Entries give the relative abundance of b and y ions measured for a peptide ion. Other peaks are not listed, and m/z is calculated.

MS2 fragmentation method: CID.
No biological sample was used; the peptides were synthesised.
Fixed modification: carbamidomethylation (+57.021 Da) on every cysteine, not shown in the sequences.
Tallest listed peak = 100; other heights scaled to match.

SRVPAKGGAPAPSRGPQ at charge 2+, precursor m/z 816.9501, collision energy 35
m/z=244.129, I=12 y2
m/z=244.140, I=12 b2
m/z=301.151, I=1 y3
m/z=343.209, I=11 b3
m/z=440.262, I=5 b4
m/z=440.735, I=1 y9++
m/z=457.252, I=3 y4
m/z=461.267, I=2 b10++
m/z=469.246, I=1 y10++
m/z=497.757, I=1 y11++
m/z=511.299, I=7 b5
m/z=544.284, I=1 y5
m/z=545.312, I=3 b12++
m/z=561.804, I=4 y12++
m/z=588.828, I=3 b13++
m/z=597.323, I=4 y13++
m/z=639.394, I=14 b6
m/z=641.337, I=24 y6
m/z=645.849, I=50 y14++
m/z=666.878, I=100 b14++
m/z=695.383, I=15 y15++
m/z=695.389, I=15 b15++
m/z=696.415, I=19 b7
m/z=712.374, I=6 y7
m/z=743.916, I=38 b16++
m/z=753.437, I=25 b8
m/z=773.434, I=13 y16++
m/z=809.426, I=32 y8
m/z=824.474, I=14 b9
m/z=880.464, I=12 y9
m/z=921.526, I=5 b10
m/z=937.485, I=11 y10
m/z=992.564, I=50 b11
m/z=994.506, I=44 y11
m/z=1089.616, I=3 b12
m/z=1122.601, I=12 y12
m/z=1176.648, I=5 b13
m/z=1193.639, I=11 y13
m/z=1290.691, I=51 y14
m/z=1332.750, I=3 b14
m/z=1389.760, I=22 y15
m/z=1389.771, I=22 b15

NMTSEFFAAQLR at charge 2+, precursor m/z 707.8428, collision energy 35
m/z=246.091, I=25 b2
m/z=288.203, I=23 y2
m/z=347.138, I=16 b3
m/z=353.206, I=1 y6++
m/z=416.262, I=66 y3
m/z=434.170, I=3 b4
m/z=487.299, I=86 y4
m/z=491.261, I=1 y8++
m/z=534.777, I=2 y9++
m/z=558.336, I=88 y5
m/z=563.213, I=17 b5
m/z=585.301, I=16 y10++
m/z=650.821, I=20 y11++
m/z=705.404, I=1 y6
m/z=710.281, I=1 b6
m/z=852.473, I=90 y7
m/z=857.350, I=23 b7
m/z=928.387, I=30 b8
m/z=981.515, I=45 y8
m/z=999.424, I=28 b9
m/z=1068.547, I=84 y9
m/z=1127.483, I=30 b10
m/z=1169.595, I=100 y10
m/z=1240.567, I=21 b11

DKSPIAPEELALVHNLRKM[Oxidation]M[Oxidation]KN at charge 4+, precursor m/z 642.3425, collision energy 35
m/z=228.445, I=2 y5+++
m/z=244.129, I=12 b2
m/z=261.156, I=2 y2
m/z=271.153, I=1 b5++
m/z=278.117, I=1 y4++
m/z=280.479, I=6 y6+++
m/z=306.671, I=1 b6++
m/z=318.174, I=2 y7+++
m/z=331.161, I=8 b3
m/z=342.164, I=6 y5++
m/z=355.198, I=2 b7++
m/z=356.188, I=5 y8+++
m/z=401.874, I=3 y9+++
m/z=408.191, I=2 y3
m/z=419.719, I=1 b8++
m/z=420.215, I=1 y6++
m/z=428.214, I=6 b4
m/z=472.592, I=4 y11+++
m/z=484.240, I=7 b9++
m/z=496.271, I=6 y12+++
m/z=533.966, I=12 y13+++
m/z=541.298, I=12 b5
m/z=555.227, I=7 y4
m/z=576.301, I=41 b11++
m/z=576.649, I=41 b16+++
m/z=602.308, I=24 y9++
m/z=612.335, I=17 b6
m/z=619.994, I=19 y15+++
m/z=632.843, I=43 b12++
m/z=651.842, I=20 y10++
m/z=652.345, I=20 y16+++
m/z=671.381, I=4 b18+++
m/z=676.024, I=16 y17+++
m/z=682.377, I=5 b13++
m/z=683.321, I=4 y5
m/z=708.384, I=25 y11++
m/z=709.388, I=9 b7
m/z=713.719, I=6 y18+++
m/z=720.393, I=33 b19+++
m/z=743.903, I=35 y12++
m/z=746.070, I=95 y19+++
m/z=769.405, I=20 b20+++
m/z=775.080, I=100 y20+++
m/z=800.445, I=12 y13++
m/z=807.928, I=3 b15++
m/z=817.779, I=3 y21+++
m/z=838.430, I=7 b8
m/z=839.423, I=8 y6
m/z=864.966, I=12 y14++
m/z=929.487, I=4 y15++
m/z=942.521, I=3 b17++
m/z=952.507, I=1 y7
m/z=967.473, I=15 b9
m/z=978.014, I=51 y16++
m/z=1006.568, I=1 b18++
m/z=1013.532, I=27 y17++
m/z=1066.550, I=1 y8
m/z=1070.074, I=3 y18++
m/z=1080.557, I=1 b10
m/z=1118.601, I=1 y19++
m/z=1151.594, I=4 b11
m/z=1153.603, I=1 b20++
m/z=1203.609, I=1 y9
m/z=1264.678, I=1 b12
m/z=1363.747, I=1 b13

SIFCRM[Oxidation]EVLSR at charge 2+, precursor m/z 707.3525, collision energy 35
m/z=201.123, I=1 b2
m/z=262.151, I=3 y2
m/z=302.177, I=3 y5++
m/z=348.192, I=1 b3
m/z=375.235, I=4 y3
m/z=406.183, I=2 b6++
m/z=453.745, I=1 y7++
m/z=470.704, I=1 b7++
m/z=474.303, I=28 y4
m/z=520.239, I=7 b8++
m/z=533.760, I=3 y8++
m/z=603.346, I=6 y5
m/z=607.294, I=6 y9++
m/z=620.297, I=2 b10++
m/z=664.324, I=100 b5
m/z=750.381, I=6 y6
m/z=811.359, I=2 b6
m/z=906.483, I=1 y7
m/z=940.402, I=17 b7
m/z=1039.470, I=8 b8
m/z=1066.513, I=1 y8
m/z=1152.554, I=6 b9
m/z=1213.582, I=1 y9
m/z=1239.586, I=6 b10

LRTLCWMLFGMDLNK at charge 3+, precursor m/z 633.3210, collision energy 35
m/z=186.124, I=1 b3++
m/z=245.137, I=6 y4++
m/z=261.156, I=7 y2
m/z=270.192, I=1 b2
m/z=310.657, I=2 y5++
m/z=339.168, I=3 y6++
m/z=371.240, I=5 b3
m/z=374.240, I=9 y3
m/z=412.702, I=10 y7++
m/z=469.244, I=8 y8++
m/z=481.241, I=12 b7++
m/z=484.324, I=6 b4
m/z=489.267, I=14 y4
m/z=534.764, I=11 y9++
m/z=537.783, I=46 b8++
m/z=611.317, I=100 b9++
m/z=644.355, I=3 b5
m/z=677.329, I=30 y6
m/z=705.348, I=11 b11++
m/z=707.819, I=6 y11++
m/z=762.862, I=7 b12++
m/z=764.361, I=10 y12++
m/z=814.885, I=5 y13++
m/z=819.404, I=11 b13++
m/z=824.397, I=24 y7
m/z=830.434, I=6 b6
m/z=876.425, I=14 b14++
m/z=892.936, I=10 y14++
m/z=937.481, I=8 y8
m/z=961.475, I=6 b7
m/z=1068.522, I=2 y9
m/z=1074.559, I=8 b8
m/z=1254.601, I=1 y10

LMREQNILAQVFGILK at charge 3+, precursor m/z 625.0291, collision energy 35
m/z=187.144, I=3 y3++
m/z=201.120, I=8 b3++
m/z=245.132, I=7 b2
m/z=260.197, I=27 y2
m/z=265.641, I=1 b4++
m/z=289.189, I=2 y5++
m/z=329.671, I=3 b5++
m/z=373.281, I=15 y3
m/z=386.692, I=8 b6++
m/z=401.233, I=10 b3
m/z=402.753, I=13 y7++
m/z=430.302, I=41 y4
m/z=438.271, I=16 y8++
m/z=443.234, I=44 b7++
m/z=494.813, I=53 y9++
m/z=499.776, I=55 b8++
m/z=530.276, I=19 b4
m/z=535.295, I=100 b9++
m/z=551.355, I=26 y10++
m/z=577.371, I=81 y5
m/z=599.324, I=78 b10++
m/z=608.377, I=77 y11++
m/z=648.858, I=69 b11++
m/z=672.406, I=13 y12++
m/z=676.439, I=51 y6
m/z=722.392, I=33 b12++
m/z=736.927, I=9 y13++
m/z=750.903, I=33 b13++
m/z=772.377, I=23 b6
m/z=804.498, I=72 y7
m/z=807.445, I=48 b14++
m/z=814.978, I=18 y14++
m/z=863.987, I=34 b15++
m/z=875.535, I=97 y8
m/z=880.498, I=22 y15++
m/z=885.461, I=31 b7
m/z=988.619, I=67 y9
m/z=998.545, I=12 b8
m/z=1069.582, I=8 b9
m/z=1101.703, I=4 y10
m/z=1197.641, I=1 b10

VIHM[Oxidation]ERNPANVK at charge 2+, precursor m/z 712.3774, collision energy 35
m/z=246.181, I=7 y2
m/z=350.219, I=15 b3
m/z=360.224, I=2 y3
m/z=431.261, I=3 y4
m/z=497.250, I=5 b8++
m/z=497.254, I=5 b4
m/z=528.314, I=29 y5
m/z=537.772, I=6 y9++
m/z=589.790, I=100 b10++
m/z=606.301, I=33 y10++
m/z=626.297, I=31 b5
m/z=639.325, I=53 b11++
m/z=642.357, I=1 y6
m/z=662.843, I=11 y11++
m/z=782.398, I=14 b6
m/z=798.458, I=17 y7
m/z=896.441, I=27 b7
m/z=927.501, I=6 y8
m/z=993.493, I=4 b8
m/z=1064.531, I=11 b9
m/z=1074.536, I=9 y9
m/z=1178.573, I=9 b10
m/z=1211.595, I=2 y10
m/z=1277.642, I=5 b11
m/z=1324.679, I=1 y11

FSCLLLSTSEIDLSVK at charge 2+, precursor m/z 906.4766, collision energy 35
m/z=333.213, I=13 y3
m/z=395.138, I=3 b3
m/z=446.297, I=7 y4
m/z=496.269, I=2 y9++
m/z=508.222, I=6 b4
m/z=561.324, I=21 y5
m/z=596.327, I=1 y11++
m/z=621.307, I=20 b5
m/z=652.869, I=1 y12++
m/z=674.408, I=11 y6
m/z=734.391, I=39 b6
m/z=789.426, I=6 y14++
m/z=803.451, I=33 y7
m/z=821.423, I=14 b7
m/z=832.942, I=3 y15++
m/z=890.483, I=44 y8
m/z=922.470, I=4 b8
m/z=991.531, I=54 y9
m/z=1009.502, I=2 b9
m/z=1078.563, I=100 y10
m/z=1138.545, I=4 b10
m/z=1191.647, I=67 y11
m/z=1251.629, I=11 b11
m/z=1304.731, I=22 y12
m/z=1366.656, I=9 b12
m/z=1417.815, I=6 y13
m/z=1479.740, I=16 b13
m/z=1566.772, I=5 b14
m/z=1577.845, I=1 y14
m/z=1664.878, I=1 y15
m/z=1665.840, I=2 b15

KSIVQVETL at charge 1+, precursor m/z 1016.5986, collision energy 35
m/z=329.218, I=2 b3
m/z=362.192, I=2 y3
m/z=428.287, I=16 b4
m/z=461.261, I=1 y4
m/z=556.345, I=21 b5
m/z=589.319, I=6 y5
m/z=655.414, I=70 b6
m/z=688.388, I=6 y6
m/z=784.456, I=88 b7
m/z=801.472, I=1 y7
m/z=885.504, I=100 b8
m/z=888.504, I=2 y8

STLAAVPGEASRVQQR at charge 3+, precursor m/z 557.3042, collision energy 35
m/z=175.119, I=1 y1
m/z=189.087, I=5 b2
m/z=216.122, I=1 y3++
m/z=302.171, I=5 b3
m/z=303.178, I=1 y2
m/z=343.706, I=1 y5++
m/z=373.208, I=12 b4
m/z=387.222, I=1 y6++
m/z=422.741, I=2 y7++
m/z=431.236, I=1 y3
m/z=444.245, I=8 b5
m/z=487.262, I=1 y8++
m/z=530.305, I=2 y4
m/z=543.314, I=11 b6
m/z=564.299, I=35 y10++
m/z=570.804, I=1 b12++
m/z=613.834, I=48 y11++
m/z=620.338, I=1 b13++
m/z=640.366, I=1 b7
m/z=649.352, I=90 y12++
m/z=684.871, I=59 y13++
m/z=697.388, I=1 b8
m/z=741.413, I=100 y14++
m/z=748.397, I=1 b15++
m/z=773.438, I=1 y6
m/z=791.937, I=1 y15++
m/z=826.430, I=1 b9
m/z=844.475, I=1 y7
m/z=897.468, I=1 b10
m/z=973.517, I=1 y8
m/z=984.500, I=1 b11
m/z=1030.539, I=1 y9
m/z=1127.592, I=1 y10
m/z=1140.601, I=1 b12